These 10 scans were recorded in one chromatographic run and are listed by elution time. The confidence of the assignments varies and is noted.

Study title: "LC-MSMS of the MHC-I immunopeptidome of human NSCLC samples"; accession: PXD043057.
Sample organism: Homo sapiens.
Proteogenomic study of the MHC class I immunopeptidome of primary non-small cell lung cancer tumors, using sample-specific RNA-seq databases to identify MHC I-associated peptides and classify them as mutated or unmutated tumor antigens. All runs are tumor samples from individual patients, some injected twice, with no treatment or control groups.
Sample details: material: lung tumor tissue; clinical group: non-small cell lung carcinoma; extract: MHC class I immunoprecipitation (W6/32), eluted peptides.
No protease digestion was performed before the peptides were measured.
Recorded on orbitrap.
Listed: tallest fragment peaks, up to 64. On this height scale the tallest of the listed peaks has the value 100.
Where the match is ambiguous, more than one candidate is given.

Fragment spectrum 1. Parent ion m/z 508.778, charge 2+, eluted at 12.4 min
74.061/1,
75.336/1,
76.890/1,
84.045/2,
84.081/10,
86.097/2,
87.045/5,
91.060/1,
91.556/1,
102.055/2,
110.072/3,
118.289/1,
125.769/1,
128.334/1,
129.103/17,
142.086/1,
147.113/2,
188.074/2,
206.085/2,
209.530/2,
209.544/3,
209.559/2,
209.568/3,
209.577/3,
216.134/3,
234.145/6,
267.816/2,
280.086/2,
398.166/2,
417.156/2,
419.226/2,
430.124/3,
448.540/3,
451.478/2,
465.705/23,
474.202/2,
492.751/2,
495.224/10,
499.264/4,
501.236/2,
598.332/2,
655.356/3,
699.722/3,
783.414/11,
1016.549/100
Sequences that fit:
#1 GRVGEVGQSK (90%)
Matched intensity: 63% | Bond coverage: 5 of 9 | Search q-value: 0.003 | Taxon: Homo sapiens | Measured neutral mass: 1015.541 Da | Order not fixed by the main ion series: G1-E5
Annotated peaks:
- 147.113: y1
- 234.145: y2
- 419.226: y4
- 499.264: b5
- 598.332: b6
- 655.356: b7
- 783.414: b8
- 129.103: y1-H2O
- 216.134: y2-H2O
- 1016.549: precursor
- 84.045: immonium E-H2O
- 84.081: immonium K-NH3
- 102.055: immonium E

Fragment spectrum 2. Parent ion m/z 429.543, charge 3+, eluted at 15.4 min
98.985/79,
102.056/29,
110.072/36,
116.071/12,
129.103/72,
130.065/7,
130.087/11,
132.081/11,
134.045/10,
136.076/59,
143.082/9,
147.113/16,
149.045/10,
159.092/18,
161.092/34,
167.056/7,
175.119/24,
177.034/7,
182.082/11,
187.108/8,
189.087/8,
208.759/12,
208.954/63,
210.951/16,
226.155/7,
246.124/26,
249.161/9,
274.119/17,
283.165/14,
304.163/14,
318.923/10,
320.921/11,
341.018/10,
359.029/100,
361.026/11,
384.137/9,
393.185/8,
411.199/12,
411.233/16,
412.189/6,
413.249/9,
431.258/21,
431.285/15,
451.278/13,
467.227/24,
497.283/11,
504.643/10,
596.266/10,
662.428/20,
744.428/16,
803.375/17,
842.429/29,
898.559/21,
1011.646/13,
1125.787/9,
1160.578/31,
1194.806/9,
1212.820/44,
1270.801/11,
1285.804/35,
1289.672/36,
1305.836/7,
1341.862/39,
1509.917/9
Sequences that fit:
#1 KRYENEYER (90%)
Matched intensity: 13% | Bond coverage: 4 of 8 | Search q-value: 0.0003 | Taxon: Homo sapiens | Measured neutral mass: 1285.607 Da | Order not fixed by the main ion series: K1-N5
Annotated peaks:
- 175.119: y1
- 304.163: y2
- 467.227: y3
- 596.266: y4
- 803.375: b6-NH3
- 102.056: immonium E
- 136.076: immonium Y

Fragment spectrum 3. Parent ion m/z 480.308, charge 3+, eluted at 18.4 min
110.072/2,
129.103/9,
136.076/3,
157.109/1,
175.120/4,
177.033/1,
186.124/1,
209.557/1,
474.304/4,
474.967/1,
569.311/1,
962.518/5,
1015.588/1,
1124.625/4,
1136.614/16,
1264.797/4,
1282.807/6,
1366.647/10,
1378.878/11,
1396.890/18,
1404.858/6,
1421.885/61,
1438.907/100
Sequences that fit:
#1 RIAQKIIRERR (45%)
#2 RRIAQKIIRER (15%)
Measured neutral mass: 1437.902 Da
Annotated peaks, assuming the first:
- 175.120: y1
- 1282.807: y10
- 1264.797: b10
- 157.109: y1-H2O
- 474.304: precursor-H2O 3+
- 1438.907: precursor

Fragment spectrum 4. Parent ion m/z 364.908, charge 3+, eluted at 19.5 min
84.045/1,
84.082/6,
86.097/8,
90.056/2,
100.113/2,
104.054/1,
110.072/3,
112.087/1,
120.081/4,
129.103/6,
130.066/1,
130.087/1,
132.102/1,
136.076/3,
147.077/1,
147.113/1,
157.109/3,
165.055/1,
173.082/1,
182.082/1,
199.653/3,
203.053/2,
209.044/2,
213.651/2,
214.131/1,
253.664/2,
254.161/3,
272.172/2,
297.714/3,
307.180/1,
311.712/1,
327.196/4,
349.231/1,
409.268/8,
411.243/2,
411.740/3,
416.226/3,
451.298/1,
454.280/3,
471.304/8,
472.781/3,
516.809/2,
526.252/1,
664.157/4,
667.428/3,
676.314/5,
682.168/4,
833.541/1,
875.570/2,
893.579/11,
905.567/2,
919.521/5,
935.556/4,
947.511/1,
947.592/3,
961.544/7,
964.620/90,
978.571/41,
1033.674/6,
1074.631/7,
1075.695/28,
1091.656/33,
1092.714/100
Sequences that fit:
#1 RRLPVPRAK (90%)
Matched intensity: 33% | Bond coverage: 5 of 8 | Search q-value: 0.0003 | Taxon: Homo sapiens | Measured neutral mass: 1091.702 Da | Order not fixed by the main ion series: P4-V5, P6-R7
Annotated peaks:
- 147.113: y1
- 471.304: y4
- 667.428: y6
- 157.109: b2 2+
- 213.651: b3 2+
- 311.712: b5 2+
- 875.570: b7
- 129.103: y1-H2O
- 130.087: y1-NH3
- 454.280: y4-NH3
- 409.268: b3-NH3
- 253.664: b4-NH3 2+
- 1092.714: precursor
- 84.082: immonium K-NH3
- 86.097: immonium L/I
- 112.087: immonium R-NH3

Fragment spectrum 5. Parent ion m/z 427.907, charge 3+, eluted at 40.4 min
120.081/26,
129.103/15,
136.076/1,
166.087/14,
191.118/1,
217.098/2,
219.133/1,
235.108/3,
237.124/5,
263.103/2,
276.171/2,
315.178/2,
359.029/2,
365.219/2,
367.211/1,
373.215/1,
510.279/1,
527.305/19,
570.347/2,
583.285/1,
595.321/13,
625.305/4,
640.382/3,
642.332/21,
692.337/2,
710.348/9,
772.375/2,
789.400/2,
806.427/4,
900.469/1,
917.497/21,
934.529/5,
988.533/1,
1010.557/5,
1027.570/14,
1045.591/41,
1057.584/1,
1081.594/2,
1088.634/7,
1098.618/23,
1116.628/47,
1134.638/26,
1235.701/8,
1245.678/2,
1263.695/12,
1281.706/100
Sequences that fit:
#1 RRVDDFKKAF (99%)
Matched intensity: 72% | Bond coverage: 6 of 9 | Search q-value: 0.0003 | Taxon: Homo sapiens | Measured neutral mass: 1280.699 Da | Order not fixed by the main ion series: R1-D4
Annotated peaks:
- 166.087: y1
- 237.124: y2
- 365.219: y3
- 640.382: y5
- 527.305: b4
- 642.332: b5
- 789.400: b6
- 917.497: b7
- 1045.591: b8
- 1116.628: b9
- 510.279: b4-NH3
- 625.305: b5-NH3
- 772.375: b6-NH3
- 900.469: b7-NH3
- 1098.618: b9-H2O
- 1088.634: a9
- 1281.706: precursor
- 235.108: int(DF-CO)
- 263.103: int(DF)
- 276.171: int(FK)
- 120.081: immonium F

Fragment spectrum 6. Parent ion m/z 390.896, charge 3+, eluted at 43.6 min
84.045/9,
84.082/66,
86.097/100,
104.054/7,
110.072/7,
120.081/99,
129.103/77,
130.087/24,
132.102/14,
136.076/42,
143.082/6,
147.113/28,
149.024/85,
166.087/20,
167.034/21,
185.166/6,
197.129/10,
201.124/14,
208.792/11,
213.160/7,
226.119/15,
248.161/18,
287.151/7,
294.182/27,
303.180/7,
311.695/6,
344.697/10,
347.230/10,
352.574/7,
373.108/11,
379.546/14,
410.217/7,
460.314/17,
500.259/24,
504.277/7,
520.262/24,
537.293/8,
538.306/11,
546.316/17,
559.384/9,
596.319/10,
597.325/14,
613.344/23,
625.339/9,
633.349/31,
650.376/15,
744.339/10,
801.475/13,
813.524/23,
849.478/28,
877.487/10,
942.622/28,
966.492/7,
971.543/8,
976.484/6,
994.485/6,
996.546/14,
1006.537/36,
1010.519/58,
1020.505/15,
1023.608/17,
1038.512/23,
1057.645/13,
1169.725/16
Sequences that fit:
#1 KRHDLLNKF (99%)
Matched intensity: 30% | Bond coverage: 4 of 8 | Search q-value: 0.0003 | Taxon: Homo sapiens | Measured neutral mass: 1169.666 Da | Order not fixed by the main ion series: K1-D4, L6-N7
Annotated peaks:
- 166.087: y1
- 294.182: y2
- 537.293: b4
- 650.376: b5
- 520.262: b4-NH3
- 633.349: b5-NH3
- 84.082: immonium K-NH3
- 86.097: immonium L/I
- 110.072: immonium H
- 120.081: immonium F

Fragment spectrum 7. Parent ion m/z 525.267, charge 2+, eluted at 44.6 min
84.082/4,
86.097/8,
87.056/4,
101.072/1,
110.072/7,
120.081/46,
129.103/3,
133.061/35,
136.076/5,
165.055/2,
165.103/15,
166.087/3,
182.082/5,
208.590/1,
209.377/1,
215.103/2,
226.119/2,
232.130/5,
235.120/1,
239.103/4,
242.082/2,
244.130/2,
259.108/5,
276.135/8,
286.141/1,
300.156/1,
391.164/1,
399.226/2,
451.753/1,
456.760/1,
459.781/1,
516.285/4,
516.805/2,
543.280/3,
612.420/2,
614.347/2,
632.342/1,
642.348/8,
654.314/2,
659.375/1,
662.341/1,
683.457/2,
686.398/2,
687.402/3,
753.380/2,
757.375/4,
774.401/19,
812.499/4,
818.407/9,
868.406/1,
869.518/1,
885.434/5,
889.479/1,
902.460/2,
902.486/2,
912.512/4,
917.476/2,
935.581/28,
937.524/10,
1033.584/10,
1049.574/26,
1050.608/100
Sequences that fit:
#1 FQDKLGEVN (99%)
Matched intensity: 40% | Bond coverage: 6 of 8 | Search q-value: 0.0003 | Taxon: Homo sapiens | Measured neutral mass: 1048.519 Da | Order not fixed by the main ion series: K4-L5, G6-E7
Annotated peaks:
- 133.061: y1
- 232.130: y2
- 659.375: y6
- 774.401: y7
- 902.460: y8
- 276.135: b2
- 391.164: b3
- 632.342: b5
- 818.407: b7
- 917.476: b8
- 215.103: y2-NH3
- 642.348: y6-NH3
- 757.375: y7-NH3
- 885.434: y8-NH3
- 259.108: b2-NH3
- 889.479: a8
- 286.141: int(GEV)
- 300.156: int(LGE)
- 399.226: int(LGEV)
- 84.082: immonium K-NH3
- 86.097: immonium L/I
- 87.056: immonium N
- 101.072: immonium Q
- 120.081: immonium F

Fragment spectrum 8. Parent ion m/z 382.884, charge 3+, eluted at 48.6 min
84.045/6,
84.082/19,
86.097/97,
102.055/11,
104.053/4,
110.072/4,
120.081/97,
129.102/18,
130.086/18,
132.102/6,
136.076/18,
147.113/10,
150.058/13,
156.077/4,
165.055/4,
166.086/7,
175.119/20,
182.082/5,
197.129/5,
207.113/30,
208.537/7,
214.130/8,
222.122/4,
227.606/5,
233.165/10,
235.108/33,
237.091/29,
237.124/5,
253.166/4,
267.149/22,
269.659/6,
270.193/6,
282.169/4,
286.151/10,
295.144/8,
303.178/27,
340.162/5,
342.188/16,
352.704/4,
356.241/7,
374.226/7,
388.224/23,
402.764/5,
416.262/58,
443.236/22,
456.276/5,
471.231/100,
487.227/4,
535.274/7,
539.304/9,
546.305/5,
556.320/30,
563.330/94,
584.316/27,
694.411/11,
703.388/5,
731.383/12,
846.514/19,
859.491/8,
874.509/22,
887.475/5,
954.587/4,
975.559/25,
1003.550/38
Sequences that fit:
#1 GRQEIFLQR (99%)
Matched intensity: 56% | Bond coverage: 7 of 8 | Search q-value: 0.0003 | Taxon: Homo sapiens | Measured neutral mass: 1145.630 Da | Order not fixed by the main ion series: G1-R2
Annotated peaks:
- 175.119: y1
- 303.178: y2
- 416.262: y3
- 563.330: y4
- 282.169: y4 2+
- 214.130: b2
- 342.188: b3
- 471.231: b4
- 584.316: b5
- 731.383: b6
- 286.151: y2-NH3
- 546.305: y4-NH3
- 227.606: b4-NH3 2+
- 443.236: a4
- 556.320: a5
- 703.388: a6
- 84.045: immonium E-H2O
- 86.097: immonium L/I
- 102.055: immonium E
- 120.081: immonium F

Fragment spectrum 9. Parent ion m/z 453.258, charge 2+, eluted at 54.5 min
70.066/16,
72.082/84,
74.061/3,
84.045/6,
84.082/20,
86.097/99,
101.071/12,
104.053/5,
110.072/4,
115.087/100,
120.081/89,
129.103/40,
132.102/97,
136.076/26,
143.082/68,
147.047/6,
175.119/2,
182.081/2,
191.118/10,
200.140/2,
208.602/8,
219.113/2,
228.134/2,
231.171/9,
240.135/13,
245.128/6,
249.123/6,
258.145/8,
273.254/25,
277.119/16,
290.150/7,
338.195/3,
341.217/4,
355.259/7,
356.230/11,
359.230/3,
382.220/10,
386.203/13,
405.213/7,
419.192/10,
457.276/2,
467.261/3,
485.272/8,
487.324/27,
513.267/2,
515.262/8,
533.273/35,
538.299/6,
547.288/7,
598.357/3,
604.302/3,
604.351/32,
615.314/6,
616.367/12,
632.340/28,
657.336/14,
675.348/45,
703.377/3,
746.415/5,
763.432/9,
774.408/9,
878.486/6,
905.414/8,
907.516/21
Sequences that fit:
#1 AAFEKQVL (99%)
Matched intensity: 76% | Bond coverage: 6 of 7 | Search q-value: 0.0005 | Taxon: Homo sapiens | Measured neutral mass: 904.501 Da | Order not fixed by the main ion series: none
Annotated peaks:
- 132.102: y1
- 231.171: y2
- 359.230: y3
- 487.324: y4
- 616.367: y5
- 763.432: y6
- 382.220: y6 2+
- 143.082: b2
- 290.150: b3
- 419.192: b4
- 547.288: b5
- 675.348: b6
- 774.408: b7
- 341.217: y3-H2O
- 598.357: y5-H2O
- 746.415: y6-NH3
- 657.336: b6-H2O
- 115.087: a2
- 191.118: int(AF-CO)
- 200.140: int(QV-CO)
- 219.113: int(AF)
- 228.134: int(QV)
- 240.135: int(EK-H2O)
- 249.123: int(FE-CO)
- 258.145: int(EK)
- 277.119: int(FE)
- 356.230: int(KQV)
- 386.203: int(EKQ)
- 405.213: int(FEK)
- 485.272: int(EKQV)
- 533.273: int(FEKQ)
- 72.082: immonium V
- 84.045: immonium E-H2O
- 84.082: immonium K-NH3
- 86.097: immonium L/I
- 101.071: immonium Q
- 120.081: immonium F

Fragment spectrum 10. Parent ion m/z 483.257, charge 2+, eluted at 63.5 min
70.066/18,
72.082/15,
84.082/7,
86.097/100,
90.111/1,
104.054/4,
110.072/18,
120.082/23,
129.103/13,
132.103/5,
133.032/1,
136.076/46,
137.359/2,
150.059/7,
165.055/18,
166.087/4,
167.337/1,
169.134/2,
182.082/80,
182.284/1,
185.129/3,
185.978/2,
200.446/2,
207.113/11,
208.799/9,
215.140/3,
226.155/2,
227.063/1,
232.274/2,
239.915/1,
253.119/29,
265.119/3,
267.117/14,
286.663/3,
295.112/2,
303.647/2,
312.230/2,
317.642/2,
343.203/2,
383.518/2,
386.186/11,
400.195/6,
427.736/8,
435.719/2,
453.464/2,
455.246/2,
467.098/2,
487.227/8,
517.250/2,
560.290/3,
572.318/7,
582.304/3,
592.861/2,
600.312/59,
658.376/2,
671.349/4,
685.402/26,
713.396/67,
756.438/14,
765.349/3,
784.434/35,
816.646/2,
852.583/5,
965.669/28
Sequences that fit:
#1 GRADSILAY (98%)
Matched intensity: 63% | Bond coverage: 5 of 8 | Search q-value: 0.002 | Taxon: Homo sapiens | Measured neutral mass: 964.499 Da | Order not fixed by the main ion series: G1-D4
Annotated peaks:
- 182.082: y1
- 253.119: y2
- 400.195: b4
- 487.227: b5
- 600.312: b6
- 713.396: b7
- 784.434: b8
- 582.304: b6-H2O
- 572.318: a6
- 685.402: a7
- 756.438: a8
- 185.129: int(LA)
- 86.097: immonium L/I
- 136.076: immonium Y